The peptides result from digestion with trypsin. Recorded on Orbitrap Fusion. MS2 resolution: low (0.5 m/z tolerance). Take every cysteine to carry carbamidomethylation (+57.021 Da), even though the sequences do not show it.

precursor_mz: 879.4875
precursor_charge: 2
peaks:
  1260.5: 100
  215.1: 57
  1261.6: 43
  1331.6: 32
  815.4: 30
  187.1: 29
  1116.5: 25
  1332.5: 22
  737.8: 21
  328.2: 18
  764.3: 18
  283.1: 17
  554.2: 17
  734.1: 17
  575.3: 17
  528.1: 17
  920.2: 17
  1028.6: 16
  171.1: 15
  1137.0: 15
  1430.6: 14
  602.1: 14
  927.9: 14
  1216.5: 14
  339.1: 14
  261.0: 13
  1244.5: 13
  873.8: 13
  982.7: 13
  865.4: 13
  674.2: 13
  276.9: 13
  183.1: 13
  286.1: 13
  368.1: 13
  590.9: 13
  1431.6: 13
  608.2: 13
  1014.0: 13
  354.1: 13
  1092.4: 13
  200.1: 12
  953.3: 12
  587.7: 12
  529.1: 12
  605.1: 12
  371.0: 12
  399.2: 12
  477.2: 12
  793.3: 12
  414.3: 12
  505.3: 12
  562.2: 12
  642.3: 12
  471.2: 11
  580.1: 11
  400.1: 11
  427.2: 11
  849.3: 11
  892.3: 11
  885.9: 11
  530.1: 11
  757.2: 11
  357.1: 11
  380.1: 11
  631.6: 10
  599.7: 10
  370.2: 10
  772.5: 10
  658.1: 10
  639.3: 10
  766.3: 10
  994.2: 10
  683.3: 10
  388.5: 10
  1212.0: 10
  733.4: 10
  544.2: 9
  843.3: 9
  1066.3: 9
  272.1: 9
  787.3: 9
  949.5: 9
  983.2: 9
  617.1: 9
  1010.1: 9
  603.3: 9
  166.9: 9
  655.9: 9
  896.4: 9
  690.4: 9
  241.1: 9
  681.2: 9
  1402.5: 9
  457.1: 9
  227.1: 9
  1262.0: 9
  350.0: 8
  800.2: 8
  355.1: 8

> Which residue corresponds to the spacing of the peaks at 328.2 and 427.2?
The gap amounts to 99.0; the matching residue is valine (V) at residue mass 99.1.

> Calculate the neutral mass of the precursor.
With 1.00728 as the proton mass, (m/z − 1.00728) × 2 = 1756.960 Da.

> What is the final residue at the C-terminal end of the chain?
Arginine, i.e. R.

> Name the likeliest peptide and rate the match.
TLIVAPANLTFQWQR (almost certain, 99%)

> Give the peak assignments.
187.1	a2
215.1	b2
286.1	y2-NH3
328.2	b3
399.2	a4
427.2	b4
471.2	y3-H2O
617.1	y4
764.3	y5
772.5	y13++
865.4	y6
1092.4	y8
1260.5	y10
1261.6	y10 isotope
1331.6	y11
1332.5	y11 isotope
1430.6	y12
1431.6	y12 isotope

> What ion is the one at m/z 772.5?
The peak at m/z 772.5 belongs to y13++, i.e. the last 13 residues (IVAPANLTFQWQR), charge 2+.

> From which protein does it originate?
Helicase-like (Tery_4276, Q10WV1), residues 152 to 166.

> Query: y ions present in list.
y4, y5, y6, y8, y10, y11, y12 and y13.

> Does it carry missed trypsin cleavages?
It has none.